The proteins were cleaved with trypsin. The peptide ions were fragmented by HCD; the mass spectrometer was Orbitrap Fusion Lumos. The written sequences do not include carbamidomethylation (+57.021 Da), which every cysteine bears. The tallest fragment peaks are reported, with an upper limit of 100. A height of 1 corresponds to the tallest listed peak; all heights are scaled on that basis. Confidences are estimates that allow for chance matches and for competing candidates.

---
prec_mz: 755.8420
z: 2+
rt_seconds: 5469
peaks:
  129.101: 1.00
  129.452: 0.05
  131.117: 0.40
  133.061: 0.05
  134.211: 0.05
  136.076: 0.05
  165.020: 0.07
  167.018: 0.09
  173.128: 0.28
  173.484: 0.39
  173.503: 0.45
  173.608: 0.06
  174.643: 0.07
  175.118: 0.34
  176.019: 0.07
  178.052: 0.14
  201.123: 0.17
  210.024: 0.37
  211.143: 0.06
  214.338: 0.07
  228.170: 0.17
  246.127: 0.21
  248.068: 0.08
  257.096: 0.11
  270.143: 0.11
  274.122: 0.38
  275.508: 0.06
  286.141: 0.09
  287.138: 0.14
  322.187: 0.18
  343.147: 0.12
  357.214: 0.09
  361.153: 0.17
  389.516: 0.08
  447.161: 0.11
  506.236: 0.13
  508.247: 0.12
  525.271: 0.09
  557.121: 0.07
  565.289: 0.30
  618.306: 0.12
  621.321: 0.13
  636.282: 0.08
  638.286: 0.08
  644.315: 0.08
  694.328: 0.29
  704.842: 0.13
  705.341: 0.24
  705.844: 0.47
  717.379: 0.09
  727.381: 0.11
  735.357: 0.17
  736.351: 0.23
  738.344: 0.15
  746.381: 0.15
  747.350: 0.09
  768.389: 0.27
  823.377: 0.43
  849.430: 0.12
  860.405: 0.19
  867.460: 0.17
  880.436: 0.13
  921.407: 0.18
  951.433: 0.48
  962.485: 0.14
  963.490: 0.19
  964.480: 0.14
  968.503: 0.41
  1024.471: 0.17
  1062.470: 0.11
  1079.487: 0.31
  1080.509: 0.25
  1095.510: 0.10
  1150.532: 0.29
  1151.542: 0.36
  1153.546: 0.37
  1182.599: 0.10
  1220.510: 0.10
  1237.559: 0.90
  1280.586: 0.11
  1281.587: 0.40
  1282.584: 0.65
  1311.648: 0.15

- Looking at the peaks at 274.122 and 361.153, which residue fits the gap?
  The distance between the peaks is 87.031, which fits the residue mass of serine (S), 87.032.

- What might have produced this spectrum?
  - LCSAQQEEGWFR - 0.99

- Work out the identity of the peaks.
  175.118 [y1]; 246.127 [a2]; 274.122 [b2]; 322.187 [y2]; 343.147 [b3-H2O]; 361.153 [b3]; 447.161 [int. CSAQ]; 565.289 [y4]; 694.328 [y5]; 823.377 [y6]; 951.433 [y7]; 1062.470 [y8-NH3]; 1079.487 [y8]; 1150.532 [y9]; 1151.542 [y9 iso1]; 1237.559 [y10]

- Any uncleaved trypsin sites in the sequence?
  None were missed.